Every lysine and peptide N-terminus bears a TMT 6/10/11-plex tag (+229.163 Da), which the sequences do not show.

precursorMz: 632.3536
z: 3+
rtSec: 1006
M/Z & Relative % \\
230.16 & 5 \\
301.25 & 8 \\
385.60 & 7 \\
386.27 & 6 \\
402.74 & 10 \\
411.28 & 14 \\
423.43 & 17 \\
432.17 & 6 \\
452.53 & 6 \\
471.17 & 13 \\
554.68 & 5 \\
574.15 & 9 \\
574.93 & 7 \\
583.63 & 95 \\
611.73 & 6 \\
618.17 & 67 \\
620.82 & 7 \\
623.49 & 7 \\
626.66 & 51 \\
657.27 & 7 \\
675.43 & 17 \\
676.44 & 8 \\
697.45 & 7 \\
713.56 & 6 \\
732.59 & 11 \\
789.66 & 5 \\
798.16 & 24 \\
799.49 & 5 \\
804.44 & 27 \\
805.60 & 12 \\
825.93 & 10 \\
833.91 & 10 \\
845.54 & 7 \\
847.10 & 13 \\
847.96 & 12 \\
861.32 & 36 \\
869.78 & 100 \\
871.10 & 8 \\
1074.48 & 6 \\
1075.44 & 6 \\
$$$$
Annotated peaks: 471.17 y4 | 411.28 y7²⁺ +PPR | 732.59 y15²⁺ | 798.16 y16²⁺ +M | 301.25 b1 +A | 432.17 b2 +M | 675.43 b5 +AAT | 845.54 b7 +LG | 423.43 b7²⁺ | 1074.48 b10 +AGT | 825.93 b15²⁺ | 861.32 b16²⁺ +A | 804.44 y7-NH3 | 626.66 prec-H2O³⁺ | 676.44 b5 13C | 805.60 y7-NH3 13C
Interpretation: AMAATLGAGTPPRPQAR (99%)
Elemental formula: C78[13C]4H140N25[15N]O23S | Theoretical neutral mass: 1894.0410 Da | Error: -1.1 ppm | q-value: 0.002 | Precursor neutral mass: 1894.039 Da

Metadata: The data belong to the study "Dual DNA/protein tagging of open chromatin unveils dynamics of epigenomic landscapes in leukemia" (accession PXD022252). This sample is of Homo sapiens origin. Biotin-labelled nuclear lysates enriched on streptavidin beads, on-bead LysC/trypsin digestion, TMT labelling, pooling, basic reversed-phase fractionation into 24 fractions; nanoLC on Accucore C18, Orbitrap Fusion with SPS-MS3 TMT quantification. Sample conditions: material: nuclear lysate; extract: streptavidin enrichment of biotin-tagged chromatin proteins. The digest was prepared with trypsin. The instrument in this experiment was LTQ Orbitrap; ions were fragmented by CID. MS2 resolution: low (0.5 m/z tolerance).